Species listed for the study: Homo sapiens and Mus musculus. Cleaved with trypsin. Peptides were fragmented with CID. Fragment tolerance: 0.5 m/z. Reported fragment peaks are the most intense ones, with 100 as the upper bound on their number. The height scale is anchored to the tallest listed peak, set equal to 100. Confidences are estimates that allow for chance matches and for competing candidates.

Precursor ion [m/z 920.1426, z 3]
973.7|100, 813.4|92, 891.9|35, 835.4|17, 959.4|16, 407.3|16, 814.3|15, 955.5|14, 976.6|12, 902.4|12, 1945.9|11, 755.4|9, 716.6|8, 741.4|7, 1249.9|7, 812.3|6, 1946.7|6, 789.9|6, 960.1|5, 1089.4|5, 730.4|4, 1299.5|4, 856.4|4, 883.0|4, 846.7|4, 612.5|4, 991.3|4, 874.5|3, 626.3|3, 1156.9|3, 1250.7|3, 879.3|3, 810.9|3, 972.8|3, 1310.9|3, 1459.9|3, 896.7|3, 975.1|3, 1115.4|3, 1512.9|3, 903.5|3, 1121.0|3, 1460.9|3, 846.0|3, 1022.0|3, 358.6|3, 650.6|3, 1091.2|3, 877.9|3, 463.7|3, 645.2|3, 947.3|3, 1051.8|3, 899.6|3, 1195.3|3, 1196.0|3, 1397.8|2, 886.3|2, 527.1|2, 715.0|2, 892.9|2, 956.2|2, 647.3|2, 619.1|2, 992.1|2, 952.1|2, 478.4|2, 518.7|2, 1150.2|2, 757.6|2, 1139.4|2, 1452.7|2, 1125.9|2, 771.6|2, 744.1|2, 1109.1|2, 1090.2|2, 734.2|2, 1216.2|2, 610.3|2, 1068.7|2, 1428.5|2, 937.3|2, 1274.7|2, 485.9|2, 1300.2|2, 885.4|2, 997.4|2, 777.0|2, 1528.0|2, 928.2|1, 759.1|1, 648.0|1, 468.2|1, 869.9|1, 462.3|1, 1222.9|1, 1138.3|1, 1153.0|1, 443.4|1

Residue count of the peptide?
Its length is 20 residues.

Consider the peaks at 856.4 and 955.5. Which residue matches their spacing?
Difference 99.1, in line with valine (V) (residue mass 99.1).

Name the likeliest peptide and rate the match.
[TMT6plex]-IC[Carbamidomethyl]SHEVPSC[Carbamidomethyl]PIC[Carbamidomethyl]LYPPTAAK[TMT6plex] - high

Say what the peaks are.
y6^2 at 407.3; y5 at 716.6; y11^2 at 730.4; b11^2 at 755.4; y6 at 813.4; y6 13C at 814.3; b12^2 at 835.4; b5 at 856.4; b13-H2O^2 at 883.0; b13^2 at 891.9; y14^2 at 902.4; b6 at 955.5; y7-NH3 at 959.4; b14^2 at 973.7; y7 at 976.6; b15^2 at 1022.0; y8 at 1089.4; b17^2 at 1121.0; b18^2 at 1156.9; b9 at 1299.5; y11 at 1459.9; y11 13C at 1460.9; b14 at 1945.9; b14 13C at 1946.7

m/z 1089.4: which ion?
You are looking at y8 at m/z 1089.4, which corresponds to the last 8 residues (LYPPTAAK), charge 1+.

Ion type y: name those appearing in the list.
y5, y6, y7, y8, y11 and y14.

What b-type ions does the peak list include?
b5, b6, b9, b11, b12, b13, b14, b15, b17 and b18.